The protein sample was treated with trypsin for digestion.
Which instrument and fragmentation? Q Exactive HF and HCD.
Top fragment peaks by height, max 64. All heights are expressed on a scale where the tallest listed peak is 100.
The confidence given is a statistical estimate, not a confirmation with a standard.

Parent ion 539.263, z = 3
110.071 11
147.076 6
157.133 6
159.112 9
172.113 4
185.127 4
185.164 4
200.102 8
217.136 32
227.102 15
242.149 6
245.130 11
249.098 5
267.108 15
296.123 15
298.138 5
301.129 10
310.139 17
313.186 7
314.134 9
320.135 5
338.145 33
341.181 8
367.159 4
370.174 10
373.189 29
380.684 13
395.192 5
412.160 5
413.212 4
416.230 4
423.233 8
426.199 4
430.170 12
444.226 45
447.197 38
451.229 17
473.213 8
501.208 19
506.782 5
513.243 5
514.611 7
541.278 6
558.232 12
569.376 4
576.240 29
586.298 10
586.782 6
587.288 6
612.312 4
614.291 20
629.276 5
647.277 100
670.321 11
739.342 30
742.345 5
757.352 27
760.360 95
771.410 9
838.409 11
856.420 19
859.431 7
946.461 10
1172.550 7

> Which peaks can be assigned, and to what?
| m/z | ion |
|---|---|
| 647.277 | y5 |
| 760.360 | y6 |
| 444.226 | b4 |
| 447.197 | y3 |
| 338.145 | int AEH |
| 217.136 | a2 |
| 739.342 | b7-H2O |
| 576.240 | y4 |
| 373.189 | b3 |
| 757.352 | b7 |
| 856.420 | b8 |
| 501.208 | int AEHY |
| 310.139 | y2 |
| 451.229 | int LAEH |
| 267.108 | int EH |
| 296.123 | int PES-H2O |
| 227.102 | int PE |
| 380.684 | y6²⁺ |
| 430.170 | y3-NH3 |
| 558.232 | y4-H2O |
| 670.321 | b6 |
| 838.409 | b8-H2O |
| 110.071 | imm H |
| 245.130 | b2 |
| 301.129 | int HY |
| 946.461 | y8 |
| 314.134 | int PES |
| 200.102 | int QA |
| 313.186 | int LQA |
| 859.431 | y7 |
| 1172.550 | y10 |
| 541.278 | b5 |
| 587.288 | y10²⁺ isotope |
| 147.076 | y1 |
| 242.149 | int LQ |
| 157.133 | int LA-CO |
| 586.782 | y10²⁺ |
| 249.098 | int EH-H2O |
| 320.135 | int AEH-H2O |
| 742.345 | y6-H2O |
| 298.138 | int APE |
| 185.127 | int LA |
| 426.199 | int QAPE |
| 416.230 | a4 |

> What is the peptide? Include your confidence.
MLQAPESVLAEHYQ, 99%

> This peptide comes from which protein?
Nucleoside diphosphate kinase, mitochondrial (NME4, O00746), residues 73 to 86.

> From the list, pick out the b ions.
b2, b3, b4, b5, b6, b7 and b8.

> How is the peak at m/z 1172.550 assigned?
m/z 1172.550 is assigned as y10, that is, the last 10 residues (PESVLAEHYQ), charge 1+.